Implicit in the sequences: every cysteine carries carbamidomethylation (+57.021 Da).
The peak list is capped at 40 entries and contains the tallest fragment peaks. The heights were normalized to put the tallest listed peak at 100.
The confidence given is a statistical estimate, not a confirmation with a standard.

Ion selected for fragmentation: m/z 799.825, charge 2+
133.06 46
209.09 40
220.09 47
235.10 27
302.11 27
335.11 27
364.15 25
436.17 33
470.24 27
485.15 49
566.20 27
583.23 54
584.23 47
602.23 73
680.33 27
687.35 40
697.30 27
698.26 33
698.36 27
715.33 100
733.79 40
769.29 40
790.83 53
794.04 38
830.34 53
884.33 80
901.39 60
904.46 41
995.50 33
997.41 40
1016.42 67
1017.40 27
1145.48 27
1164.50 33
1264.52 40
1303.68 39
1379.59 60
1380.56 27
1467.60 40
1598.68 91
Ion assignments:
ion	m/z
b8	715.33
y8	884.33
b7	602.23
b11	1016.42
b10	901.39
b14	1379.59
y5	583.23
parent-H2O++	790.83
b9	830.34
b6-H2O	485.15
b7-H2O	584.23
y1	133.06
y7	769.29
y9	997.41
b13	1264.52
y6	698.26
y4	436.17
y5-NH3	566.20
b12-H2O	1145.48
Candidate: TGDGGDVIDADFTDSN
P(correct): 99%
Mods: none | Calculated monoisotopic mass: 1597.6380 Da | Bonds covered: 9 of 15 | Neutral mass: 1597.635 Da | Order not fixed by the main ion series: T1-V7

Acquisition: Embryos from imbibed half-grains were extracted in 8 M urea, digested with Lys-C and trypsin, and SDB-XC desalted. Phosphopeptides were enriched by HAMMOC titania tips and analysed by LC-MS/MS on a TripleTOF 5600. The sample: organism: Hordeum vulgare; strain: Golden Promise; material: embryo; extract: phosphopeptide enrichment (HAMMOC, titania). Enzyme: trypsin. Mass spectrometer used: TripleTOF 5600.